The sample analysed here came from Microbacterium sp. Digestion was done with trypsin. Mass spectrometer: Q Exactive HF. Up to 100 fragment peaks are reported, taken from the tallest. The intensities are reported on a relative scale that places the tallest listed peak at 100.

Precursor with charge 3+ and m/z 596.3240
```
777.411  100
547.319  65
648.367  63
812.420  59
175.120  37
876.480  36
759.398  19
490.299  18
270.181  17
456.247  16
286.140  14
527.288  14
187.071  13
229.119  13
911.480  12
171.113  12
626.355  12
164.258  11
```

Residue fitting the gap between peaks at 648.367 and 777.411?
For a gap of 129.044, the match is glutamate (E), with residue mass 129.043.

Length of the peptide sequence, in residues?
Length: 18 residues.

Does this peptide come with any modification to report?
No modification to report.

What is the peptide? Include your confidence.
  LGVADAVADVVETGTTLR	confident, 99%

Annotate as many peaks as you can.
175.120 y1 +R
490.299 y4 +TTL
547.319 y5 +G
648.367 y6 +T
777.411 y7 +E
876.480 y8 +V
759.398 y15++
171.113 b2 +LG
270.181 b3 +V
456.247 b5 +AD
527.288 b6 +A
626.355 b7 +V
812.420 b9 +AD
911.480 b10 +V
187.071 int. AD
229.119 int. VE
286.140 int. VAD